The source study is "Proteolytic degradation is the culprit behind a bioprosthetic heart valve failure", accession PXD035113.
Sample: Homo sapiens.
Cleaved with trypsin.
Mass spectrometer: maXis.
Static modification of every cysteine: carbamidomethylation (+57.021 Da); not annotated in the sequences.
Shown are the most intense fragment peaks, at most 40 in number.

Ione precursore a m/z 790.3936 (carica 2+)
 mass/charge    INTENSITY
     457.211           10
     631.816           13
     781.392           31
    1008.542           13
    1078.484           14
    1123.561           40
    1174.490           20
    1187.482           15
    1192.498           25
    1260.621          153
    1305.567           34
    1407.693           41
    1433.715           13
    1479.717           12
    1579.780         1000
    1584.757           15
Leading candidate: TAFHDNEETFLKK, 0.99
Molecular formula: C71H106N18O23 | Calculated mass: 1578.7678 Da | Bond coverage: 6 of 12 | Protein: Albumin (ALB, P02768) | Protein positions: 149-161 | Organism: Homo sapiens | Measured neutral mass: 1578.773 Da | Termini: one end was not made by the enzyme
Fragment ions:
m/z 457.211: b4
m/z 781.392: precursor-H2O^2
m/z 1008.542: y8
m/z 1123.561: y9
m/z 1174.490: b10-H2O
m/z 1192.498: b10
m/z 1260.621: y10
m/z 1305.567: b11
m/z 1407.693: y11
m/z 1579.780: precursor